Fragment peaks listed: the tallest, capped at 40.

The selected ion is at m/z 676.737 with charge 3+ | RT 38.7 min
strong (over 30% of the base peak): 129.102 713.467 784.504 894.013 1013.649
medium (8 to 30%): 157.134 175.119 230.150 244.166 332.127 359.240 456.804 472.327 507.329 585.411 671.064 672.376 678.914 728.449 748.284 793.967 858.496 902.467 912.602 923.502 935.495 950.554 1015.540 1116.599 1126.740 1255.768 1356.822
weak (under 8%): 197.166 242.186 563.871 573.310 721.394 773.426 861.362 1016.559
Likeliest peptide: KLAEMVTEITKAQLLALR
Conf.: 0.99
Chemical formula: C90H162N24O26S; Calculated mass: 2027.1813 Da; Intensity explained: 74%; Bond coverage: 16 of 17; Source protein: Glutaryl-CoA dehydrogenase (Celly_1694, F0RAW2); Taxon: Cellulophaga lytica; Precursor neutral mass: 2027.189 Da; Stretches of unproven order: A16-L17
Peaks accounted for:
mz,ion
175.12,y1+
230.15,int(TK)
242.19,b2+
332.13,int(AEM)
359.24,y3+
456.80,y8++
472.33,y4+
507.33,y9++
563.87,y10++
573.31,b5+
585.41,y5+
671.06,prec-NH3+++
672.38,b6+
678.91,y12++
713.47,y6+
728.45,y13++
773.43,b7+
784.50,y7+
793.97,y14++
858.50,y15++
894.01,y16++
902.47,b8+
912.60,y8+
950.55,y17++
1013.65,y9+
1015.54,b9+
1116.60,b10+
1126.74,y10+
1255.77,y11+
1356.82,y12+

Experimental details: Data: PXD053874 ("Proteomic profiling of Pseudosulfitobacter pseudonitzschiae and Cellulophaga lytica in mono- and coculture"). Organisms in this study: Cellulophaga lytica and Pseudosulfitobacter pseudonitzschiae. Experimental condition: material: cells from agar colonies; medium: RMAR agar (1.2% agar). Digestion enzyme: trypsin. These are HCD spectra acquired on Orbitrap Exploris 480.